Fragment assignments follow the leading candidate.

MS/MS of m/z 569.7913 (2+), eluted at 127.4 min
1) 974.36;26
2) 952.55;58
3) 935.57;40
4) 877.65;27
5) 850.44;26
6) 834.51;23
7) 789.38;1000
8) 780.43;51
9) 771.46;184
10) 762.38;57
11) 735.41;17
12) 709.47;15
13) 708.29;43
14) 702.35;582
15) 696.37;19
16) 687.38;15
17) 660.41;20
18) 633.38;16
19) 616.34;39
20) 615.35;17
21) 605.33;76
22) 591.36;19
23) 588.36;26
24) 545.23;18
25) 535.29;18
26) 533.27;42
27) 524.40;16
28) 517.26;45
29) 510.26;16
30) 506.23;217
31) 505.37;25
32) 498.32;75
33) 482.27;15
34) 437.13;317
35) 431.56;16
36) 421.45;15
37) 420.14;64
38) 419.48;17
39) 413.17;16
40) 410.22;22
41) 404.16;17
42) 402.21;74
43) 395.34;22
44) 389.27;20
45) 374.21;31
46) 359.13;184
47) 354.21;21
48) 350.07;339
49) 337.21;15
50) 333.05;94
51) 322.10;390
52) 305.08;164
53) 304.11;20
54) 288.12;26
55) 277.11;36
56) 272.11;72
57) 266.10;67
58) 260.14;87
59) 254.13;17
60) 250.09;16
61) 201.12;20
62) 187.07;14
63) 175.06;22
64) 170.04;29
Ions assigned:
175.06,y1 +R
272.11,y2 +P
359.13,y3 +S
506.23,y4 +F
605.33,y5 +V
702.35,y6 +P
789.38,y7 +S
395.34,y7++
952.55,y8 +Y
350.07,b2 +WY
437.13,b3 +S
780.43,b6 +PVF
588.36,y5-NH3
771.46,y7-H2O
333.05,b2-NH3
420.14,b3-NH3
762.38,b6-H2O
322.10,a2
Assignment: WYSPVFSPR, probability 0.99
Modified residues: none; Theoretical neutral mass: 1137.5607 Da; Error: +6.4 ppm; Bond coverage: 8 of 8; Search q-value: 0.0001; Neutral mass: 1137.568 Da; Residues the ladder does not order: none

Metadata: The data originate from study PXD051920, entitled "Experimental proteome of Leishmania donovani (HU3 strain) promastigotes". The biological material was derived from Leishmania donovani. Conditions of this sample: strain: HU3; material: promastigote cells; time: mid-logarithmic growth phase; medium: RPMI with 10% fetal bovine serum and hemin. For digestion, trypsin was used. Which instrument? LTQ Orbitrap Velos. Fragments were measured at unit resolution, so match them within 0.5 m/z.